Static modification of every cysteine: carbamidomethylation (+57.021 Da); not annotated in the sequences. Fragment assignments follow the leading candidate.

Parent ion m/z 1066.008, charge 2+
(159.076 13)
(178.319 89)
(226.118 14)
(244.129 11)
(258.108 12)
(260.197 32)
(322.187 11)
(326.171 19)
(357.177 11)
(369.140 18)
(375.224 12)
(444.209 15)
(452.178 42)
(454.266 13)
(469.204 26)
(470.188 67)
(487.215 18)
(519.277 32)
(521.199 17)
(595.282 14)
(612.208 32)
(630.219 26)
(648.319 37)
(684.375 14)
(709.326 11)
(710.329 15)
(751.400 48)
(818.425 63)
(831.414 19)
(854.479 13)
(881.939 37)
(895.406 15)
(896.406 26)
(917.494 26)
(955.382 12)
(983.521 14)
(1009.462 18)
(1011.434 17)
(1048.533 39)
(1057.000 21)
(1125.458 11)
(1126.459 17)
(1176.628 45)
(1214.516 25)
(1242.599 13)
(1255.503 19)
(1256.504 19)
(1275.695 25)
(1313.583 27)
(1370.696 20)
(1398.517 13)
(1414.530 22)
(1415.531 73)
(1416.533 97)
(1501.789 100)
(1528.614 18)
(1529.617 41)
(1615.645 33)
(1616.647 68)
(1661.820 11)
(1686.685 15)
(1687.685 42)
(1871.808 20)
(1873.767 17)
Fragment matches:
y2 +KL: 260.197
y3 +D: 375.224
y5 +GS: 519.277
y6 +E: 648.319
y8 +GL: 818.425
y9 +V: 917.494
y10 +M: 1048.533
y11 +K: 1176.628
y12 +V: 1275.695
y14 +PE: 1501.789
y14^2+: 751.400
y15 +C: 1661.820
y15^2+: 831.414
y16^2+ +T: 881.939
b4: 369.140
b5 +T: 470.188
b6 +C: 630.219
b9 +PEV: 955.382
b11 +KM: 1214.516
b12 +V: 1313.583
b18: 1871.808
b5-18: 452.178
b6-18: 612.208
a3: 226.118
precursor-18^2+: 1057.000
internal DK: 244.129
internal AAD: 258.108
internal PEV: 326.171
internal GLEG: 357.177
internal PEVK: 454.266
internal PEVKMV: 684.375
Putative peptide: (-17.03)-QAADTCPEVKMVGLEGSDKL
Match confidence: near certain
Modifications: cyclisation to pyroglutamate on the N-terminus; Theoretical neutral mass: 2129.9973 Da; Explained intensity: 51%; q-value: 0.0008; Order not fixed by the main ion series: Q1-D4, P7-E8, G13-L14, G16-S17, K19-L20
Further peaks fit a co-eluting peptide: SAVGEASICEDDWNSGERF (2+), giving b2 159.076, y2 322.187, b5 444.209, y5 595.282, y6 709.326, y7 895.406, y9 1125.458, y11 1414.530

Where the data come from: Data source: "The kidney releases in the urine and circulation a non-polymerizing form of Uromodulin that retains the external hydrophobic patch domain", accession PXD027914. Source species: Homo sapiens. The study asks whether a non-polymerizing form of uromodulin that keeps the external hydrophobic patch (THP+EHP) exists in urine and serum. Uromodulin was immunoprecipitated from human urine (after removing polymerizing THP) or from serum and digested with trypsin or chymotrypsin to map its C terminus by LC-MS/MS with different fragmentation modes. Immunoprecipitation with anti-THP+EHP antibody; urea denaturation, TCEP reduction, chloroacetamide alkylation, PNGase F deglycosylation, trypsin/LysC or chymotrypsin digestion, C18 cleanup; Orbitrap Fusion Lumos (CID or EThcD) or Exploris 480 with FAIMS. Experimental condition: method: Orbitrap Fusion Lumos, chymotrypsin digest, EThcD. The proteins underwent chymotrypsin digestion. Fragmentation type: HCD.